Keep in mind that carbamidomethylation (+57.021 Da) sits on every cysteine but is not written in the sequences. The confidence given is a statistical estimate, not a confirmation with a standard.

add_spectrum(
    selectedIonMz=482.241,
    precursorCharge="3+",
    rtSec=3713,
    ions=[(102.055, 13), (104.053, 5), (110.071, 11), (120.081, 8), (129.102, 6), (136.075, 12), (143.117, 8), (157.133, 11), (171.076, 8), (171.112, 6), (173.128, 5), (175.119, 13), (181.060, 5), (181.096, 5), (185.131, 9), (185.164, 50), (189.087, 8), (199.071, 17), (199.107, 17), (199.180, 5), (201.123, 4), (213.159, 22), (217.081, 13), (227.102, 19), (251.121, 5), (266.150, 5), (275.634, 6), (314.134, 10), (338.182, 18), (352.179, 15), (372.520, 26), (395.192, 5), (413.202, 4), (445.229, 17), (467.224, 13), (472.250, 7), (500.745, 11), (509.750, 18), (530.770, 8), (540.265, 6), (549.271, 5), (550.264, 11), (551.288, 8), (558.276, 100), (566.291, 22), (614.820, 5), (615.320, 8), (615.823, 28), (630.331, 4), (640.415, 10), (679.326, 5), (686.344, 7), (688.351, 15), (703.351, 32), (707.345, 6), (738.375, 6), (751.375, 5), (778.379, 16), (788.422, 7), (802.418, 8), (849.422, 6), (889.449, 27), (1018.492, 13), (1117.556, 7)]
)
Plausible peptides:
1. ESLPESVHVEYR | very strong, 99%
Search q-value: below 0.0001
What each peak is: a1 at 102.06 | imm. H at 110.07 | imm. Y at 136.08 | int SL-CO at 173.13 | y1 at 175.12 | a2 at 189.09 | b2-H2O at 199.07 | int PE-CO at 199.11 | int SL at 201.12 | b2 at 217.08 | int PE at 227.10 | int PES at 314.13 | y2 at 338.18 | y5++ at 352.18 | y9+++ at 372.52 | int PESV at 413.20 | y7++ at 445.23 | y3 at 467.22 | y8-H2O++ at 500.75 | y8++ at 509.75 | y4-NH3 at 549.27 | int PESVH at 550.26 | y9++ at 558.28 | y4 at 566.29 | y10++ at 614.82 | y5 at 703.35 | y6 at 802.42 | y7 at 889.45 | y8 at 1018.49

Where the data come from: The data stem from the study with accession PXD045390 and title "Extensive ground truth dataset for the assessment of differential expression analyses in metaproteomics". The protein sample was treated with trypsin for digestion. Acquisition details: instrument Orbitrap Exploris 480, fragmentation HCD.